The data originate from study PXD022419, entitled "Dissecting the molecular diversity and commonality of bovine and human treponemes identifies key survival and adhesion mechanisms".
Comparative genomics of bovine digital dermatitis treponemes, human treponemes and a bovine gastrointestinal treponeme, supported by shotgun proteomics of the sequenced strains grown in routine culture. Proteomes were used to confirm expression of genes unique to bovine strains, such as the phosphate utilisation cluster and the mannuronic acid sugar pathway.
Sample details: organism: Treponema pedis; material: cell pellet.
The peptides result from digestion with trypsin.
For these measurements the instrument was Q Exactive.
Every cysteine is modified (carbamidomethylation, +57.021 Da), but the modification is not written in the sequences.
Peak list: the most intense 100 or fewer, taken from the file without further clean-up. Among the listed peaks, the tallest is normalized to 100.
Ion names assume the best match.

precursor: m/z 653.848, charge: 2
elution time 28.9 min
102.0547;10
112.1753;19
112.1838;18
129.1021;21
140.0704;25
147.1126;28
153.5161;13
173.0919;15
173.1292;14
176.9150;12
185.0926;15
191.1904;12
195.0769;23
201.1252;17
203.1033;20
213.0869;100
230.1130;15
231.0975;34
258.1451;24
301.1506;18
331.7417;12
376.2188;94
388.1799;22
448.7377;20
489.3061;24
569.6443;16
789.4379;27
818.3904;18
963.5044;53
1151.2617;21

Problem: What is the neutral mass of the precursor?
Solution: With 1.00728 as the proton mass, (m/z − 1.00728) × 2 = 1305.681 Da.

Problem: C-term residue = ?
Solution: Residue: lysine (K).

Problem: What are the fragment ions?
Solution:
y1 147.1126
y3 376.2188
y4 489.3061
y7 789.4379
y9 963.5044
b2 231.0975
b8 818.3904
y1-H2O 129.1021
y2-NH3 258.1451
b2-H2O 213.0869
a1 102.0547
a2 203.1033
int LS-CO 173.1292
int LS 201.1252
int TQ 230.1130
int SNV 301.1506
int SSNV 388.1799

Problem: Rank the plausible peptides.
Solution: ETLSSSNVITQK, 99%

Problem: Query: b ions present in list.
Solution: b2 and b8.

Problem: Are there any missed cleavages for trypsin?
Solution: It has none.

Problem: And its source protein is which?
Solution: Methyl-accepting chemotaxis protein (TPE_0801, S5ZL48, Treponema pedis), residues 481 to 492.

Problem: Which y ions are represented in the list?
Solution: y1, y3, y4, y7 and y9.